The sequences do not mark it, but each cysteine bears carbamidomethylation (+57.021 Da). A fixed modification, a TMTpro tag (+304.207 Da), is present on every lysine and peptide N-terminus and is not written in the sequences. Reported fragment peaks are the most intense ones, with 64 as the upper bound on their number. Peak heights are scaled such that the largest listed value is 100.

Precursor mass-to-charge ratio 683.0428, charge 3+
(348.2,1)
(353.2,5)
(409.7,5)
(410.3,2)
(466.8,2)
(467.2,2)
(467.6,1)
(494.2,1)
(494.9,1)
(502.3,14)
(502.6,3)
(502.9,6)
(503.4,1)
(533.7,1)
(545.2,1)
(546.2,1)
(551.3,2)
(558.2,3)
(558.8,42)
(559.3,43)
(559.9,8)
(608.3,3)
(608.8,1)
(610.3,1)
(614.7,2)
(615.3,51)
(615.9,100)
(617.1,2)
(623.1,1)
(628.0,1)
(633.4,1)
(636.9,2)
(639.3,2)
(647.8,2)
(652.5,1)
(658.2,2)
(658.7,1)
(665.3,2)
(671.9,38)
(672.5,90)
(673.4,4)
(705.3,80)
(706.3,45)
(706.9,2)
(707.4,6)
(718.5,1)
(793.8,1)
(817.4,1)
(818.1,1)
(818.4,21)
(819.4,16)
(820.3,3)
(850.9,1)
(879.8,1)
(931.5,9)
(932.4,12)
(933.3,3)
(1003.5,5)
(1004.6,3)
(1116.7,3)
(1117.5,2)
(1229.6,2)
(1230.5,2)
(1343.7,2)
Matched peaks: [(353.2, "y7^2"), (409.7, "y8^2"), (502.3, "b7^2"), (551.3, "y5"), (558.2, "y11^2"), (559.3, "b8^2"), (608.3, "y6"), (615.3, "b9^2"), (671.9, "b10^2"), (705.3, "y7"), (706.3, "y7+i"), (818.4, "y8"), (931.5, "y9"), (932.4, "b6"), (933.3, "b6+i"), (1003.5, "b7"), (1004.6, "b7+i"), (1116.7, "b8")]
First choice: QLGDVDAILIPGGFGDR 0.99
Modified residues: only the fixed ones
Matched intensity: 51%
Bonds covered: 7 of 16
Observed mass: 2046.107 Da
Order not shown by the fragments: Q1-D6, G13-R17

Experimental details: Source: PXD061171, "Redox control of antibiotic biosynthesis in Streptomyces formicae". The origin of the sample is Streptomyces formicae. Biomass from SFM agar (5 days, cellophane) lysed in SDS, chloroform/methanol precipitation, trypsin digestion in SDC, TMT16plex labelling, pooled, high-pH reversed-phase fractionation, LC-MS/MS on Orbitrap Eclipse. Experimental condition: material: whole-cell biomass; medium: SFM agar; time: 5 days growth. The sample was digested using trypsin. Mass spectrometer Orbitrap Eclipse, fragmentation CID. Fragment masses are of low resolution, good to about 0.5 m/z.